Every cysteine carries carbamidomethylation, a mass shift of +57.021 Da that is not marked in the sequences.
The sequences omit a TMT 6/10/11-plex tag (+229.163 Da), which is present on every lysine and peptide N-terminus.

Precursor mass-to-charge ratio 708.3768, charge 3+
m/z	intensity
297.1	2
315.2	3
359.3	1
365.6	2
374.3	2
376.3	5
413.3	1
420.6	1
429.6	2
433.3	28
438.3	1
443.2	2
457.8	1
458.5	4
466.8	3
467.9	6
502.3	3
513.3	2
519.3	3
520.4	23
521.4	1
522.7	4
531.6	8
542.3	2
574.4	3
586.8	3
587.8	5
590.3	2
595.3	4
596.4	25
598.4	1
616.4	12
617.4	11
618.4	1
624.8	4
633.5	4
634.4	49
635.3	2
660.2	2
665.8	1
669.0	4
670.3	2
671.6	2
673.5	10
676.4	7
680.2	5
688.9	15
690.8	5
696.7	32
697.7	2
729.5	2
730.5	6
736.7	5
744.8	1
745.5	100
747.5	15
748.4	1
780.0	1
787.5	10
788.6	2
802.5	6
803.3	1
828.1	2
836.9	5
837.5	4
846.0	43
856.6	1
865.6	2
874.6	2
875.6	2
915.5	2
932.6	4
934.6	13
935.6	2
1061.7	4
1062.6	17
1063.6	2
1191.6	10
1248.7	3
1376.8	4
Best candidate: ESQVNFQEGQLNSGK
Estimated confidence: 0.99
Modifications: only the fixed ones
Theoretical neutral mass: 2122.1060 Da
Mass error: +1.2 ppm
Explained intensity: 74%
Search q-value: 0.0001
From protein: Centromere protein F (CENPF, P49454)
Residues: 94-108
Explained peaks:
374.3 → y5++
376.3 → y1
433.3 → y2
466.8 → y7++
502.3 → y3-H2O
520.4 → y3
521.4 → y3 iso1
574.4 → b3
595.3 → y9++
596.4 → b8++
624.8 → b9++
634.4 → y4
635.3 → y4 iso1
669.0 → y10++
673.5 → b4
688.9 → b10++
729.5 → y5-H2O
730.5 → y5-NH3
745.5 → b11++
747.5 → y5
748.4 → y5 iso1
787.5 → b5
788.6 → b5 iso1
802.5 → b12++
836.9 → b13-H2O++
846.0 → b13++
865.6 → b14-H2O++
915.5 → y7-NH3
932.6 → y7
934.6 → b6
935.6 → b6 iso1
1061.7 → y8
1062.6 → b7
1063.6 → b7 iso1
1191.6 → b8
1248.7 → b9
1376.8 → b10

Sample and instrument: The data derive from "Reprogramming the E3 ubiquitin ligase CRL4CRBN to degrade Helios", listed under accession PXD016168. The sample was sourced from Homo sapiens. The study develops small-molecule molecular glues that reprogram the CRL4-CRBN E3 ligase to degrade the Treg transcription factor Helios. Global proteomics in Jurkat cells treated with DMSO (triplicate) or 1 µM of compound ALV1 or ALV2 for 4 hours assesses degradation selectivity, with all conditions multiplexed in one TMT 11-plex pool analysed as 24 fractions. Recorded for this sample: run type: fraction series; strain: Jurkat; material: cells; health: T-cell acute lymphoblastic leukemia cell line; time: 4 hours; tmt channels: vehicle (DMSO) x3, ALV1 1 µM, ALV2 1 µM; fraction: 17. Proteins were subjected to digestion with trypsin. Note that the data were acquired on Orbitrap Fusion Lumos with CID fragmentation. Fragment tolerance: 0.5 m/z.